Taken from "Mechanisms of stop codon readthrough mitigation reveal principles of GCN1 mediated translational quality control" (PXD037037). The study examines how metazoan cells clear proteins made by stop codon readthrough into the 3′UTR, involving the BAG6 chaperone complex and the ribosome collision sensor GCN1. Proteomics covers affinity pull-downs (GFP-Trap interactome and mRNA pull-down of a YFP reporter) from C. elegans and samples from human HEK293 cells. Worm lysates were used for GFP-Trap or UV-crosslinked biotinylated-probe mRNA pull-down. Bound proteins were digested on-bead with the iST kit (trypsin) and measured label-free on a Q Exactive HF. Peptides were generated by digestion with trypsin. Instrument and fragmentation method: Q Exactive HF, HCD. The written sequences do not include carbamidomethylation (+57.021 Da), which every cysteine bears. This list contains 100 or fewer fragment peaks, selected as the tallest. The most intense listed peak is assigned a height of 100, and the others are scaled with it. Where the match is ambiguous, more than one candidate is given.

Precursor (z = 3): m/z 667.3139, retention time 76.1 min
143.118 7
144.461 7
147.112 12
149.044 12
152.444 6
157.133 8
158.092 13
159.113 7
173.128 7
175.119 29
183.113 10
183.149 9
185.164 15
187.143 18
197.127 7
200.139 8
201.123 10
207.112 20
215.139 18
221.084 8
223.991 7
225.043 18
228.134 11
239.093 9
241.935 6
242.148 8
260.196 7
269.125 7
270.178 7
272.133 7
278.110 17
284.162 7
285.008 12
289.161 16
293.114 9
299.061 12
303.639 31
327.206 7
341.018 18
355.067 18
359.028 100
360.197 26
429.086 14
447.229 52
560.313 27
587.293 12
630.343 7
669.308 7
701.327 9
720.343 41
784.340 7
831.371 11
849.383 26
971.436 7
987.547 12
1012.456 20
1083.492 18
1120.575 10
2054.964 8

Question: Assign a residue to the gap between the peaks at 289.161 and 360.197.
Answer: Spacing 71.036 -> alanine (A), residue mass 71.037.

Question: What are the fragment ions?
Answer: 175.12 is y(1), 289.16 is y(3), 360.20 is y(4), 447.23 is y(5), 560.31 is y(6), 720.34 is y(7), 849.38 is y(8), 1012.46 is y(9), 1083.49 is y(10), 158.09 is y(1)-NH3, 272.13 is y(3)-NH3, 831.37 is y(8)-H2O

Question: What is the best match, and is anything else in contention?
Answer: AAFNNNVSVAYECLSAGGR [99%]

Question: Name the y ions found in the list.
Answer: y1, y3, y4, y5, y6, y7, y8, y9 and y10.

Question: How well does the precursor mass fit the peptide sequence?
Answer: Error in ppm: -1.0 (calculated m/z 667.3145).